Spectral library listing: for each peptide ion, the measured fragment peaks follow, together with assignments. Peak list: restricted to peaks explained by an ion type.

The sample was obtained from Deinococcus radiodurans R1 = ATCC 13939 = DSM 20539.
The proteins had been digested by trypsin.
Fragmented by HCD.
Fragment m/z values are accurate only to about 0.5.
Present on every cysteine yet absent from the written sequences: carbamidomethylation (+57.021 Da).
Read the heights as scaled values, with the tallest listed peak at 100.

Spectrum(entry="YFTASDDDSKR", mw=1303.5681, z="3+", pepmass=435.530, m_z=[120.2,136.1,175.2,283.2,303.3,311.0,368.3,390.3,411.7,412.3,447.5,497.9,505.4,506.6,571.4,620.5,621.4,735.5,736.4,822.5,823.5,893.5,894.5,994.5], RelativeIntensity=[43,100,19,43,4,10,5,19,10,4,7,9,10,3,4,16,3,18,3,48,11,24,5,3], label=["imm F","imm Y","y1","a2","y2","y5++","y6++","y3","y7++","b3","y8++","y9++","y4","y4 13C","y10++","y5","y5 13C","y6","y6 13C","y7","y7 13C","y8","y8 13C","y9"])
ID confidence: almost certain

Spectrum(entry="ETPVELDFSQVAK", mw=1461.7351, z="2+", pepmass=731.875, m_z=[147.1,203.1,213.1,218.2,317.1,409.2,532.4,617.0,679.6,794.6,907.7,908.7,1036.7,1037.9,1135.8,1232.9], RelativeIntensity=[23,17,24,26,16,14,21,45,26,52,45,16,100,23,16,15], label=["y1","a2","b2-H2O","y2","y3","b4-H2O","y5","y11++","y6","y7","y8","y8 13C","y9","y9 13C","y10","y11"])
ID confidence: almost certain

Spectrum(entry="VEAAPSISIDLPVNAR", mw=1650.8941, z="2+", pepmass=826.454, m_z=[201.3,229.1,300.2,343.3,371.2,539.4,556.4,557.2,641.5,669.5,670.4,784.5,897.6,984.7,985.6,1282.0,1283.0], RelativeIntensity=[27,41,61,28,25,11,39,13,32,46,13,33,19,80,12,100,33], label=["a2","b2","b3","a4","b4","y5-NH3","y5","y5 13C","y12++","y6","y6 13C","y7","y8","y9","y9 13C","y12","y12 13C"])
ID confidence: almost certain

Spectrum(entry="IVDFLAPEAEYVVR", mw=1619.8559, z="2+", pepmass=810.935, m_z=[185.2,328.4,447.3,475.2,536.4,588.4,736.6,962.7,963.7,1033.7,1034.7], RelativeIntensity=[12,34,26,15,13,11,10,100,15,61,19], label=["a2","b3","a4","b4","y4","b5","y6","y8","y8 13C","y9","y9 13C"])
ID confidence: almost certain

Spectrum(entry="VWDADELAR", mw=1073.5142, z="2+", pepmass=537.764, m_z=[157.1,158.1,159.1,175.2,228.2,229.2,258.3,286.2,302.2,359.3,488.4,603.5,674.5,772.5,789.5,790.5,975.7], RelativeIntensity=[7,14,33,14,7,10,37,14,6,10,14,9,38,6,100,25,19], label=["y1-H2O","y1-NH3","imm W","y1","y2-H2O","y2-NH3","a2","b2","y5++","y3","y4","y5","y6","y7-NH3","y7","y7 13C","y8"])
ID confidence: almost certain